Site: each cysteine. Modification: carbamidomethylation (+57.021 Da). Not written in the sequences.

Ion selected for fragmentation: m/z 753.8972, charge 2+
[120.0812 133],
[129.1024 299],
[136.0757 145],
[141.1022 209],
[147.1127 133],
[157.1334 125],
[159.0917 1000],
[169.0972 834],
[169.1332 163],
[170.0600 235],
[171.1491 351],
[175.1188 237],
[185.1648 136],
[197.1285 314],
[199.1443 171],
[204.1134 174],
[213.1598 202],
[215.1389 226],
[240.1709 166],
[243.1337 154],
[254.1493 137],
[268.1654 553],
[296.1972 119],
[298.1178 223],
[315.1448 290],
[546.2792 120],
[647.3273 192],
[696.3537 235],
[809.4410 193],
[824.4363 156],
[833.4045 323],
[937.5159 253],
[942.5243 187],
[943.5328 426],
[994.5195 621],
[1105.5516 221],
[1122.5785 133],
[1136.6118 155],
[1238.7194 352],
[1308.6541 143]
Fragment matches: {"y1": 147.11, "y6": 696.35, "y7": 809.44, "y9": 994.52, "y10": 1122.58, "y11": 1308.65, "b2": 199.14, "y1-18": 129.10, "y10-17": 1105.55, "a2": 171.15, "imm Y": 136.08, "imm W": 159.09}
Matches:
- VVWQGQLGSYLEK (90%)
Elemental formula: C70H107N17O20
Theoretical neutral mass: 1505.7878 Da
Mass error: -5.3 ppm
Explained intensity: 35%
Cleavages seen: 6 of 12
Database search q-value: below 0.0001
From protein: Glycine--tRNA ligase beta subunit (glyS, Q1D7R9)
Protein positions: 350-362
Species: Myxococcus xanthus

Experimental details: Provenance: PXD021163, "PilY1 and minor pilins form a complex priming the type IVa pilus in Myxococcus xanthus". Biological source: Myxococcus xanthus DK 1622. Sample conditions: strain: DK1622 derivative. Proteins were subjected to digestion with trypsin. The instrument was Q Exactive.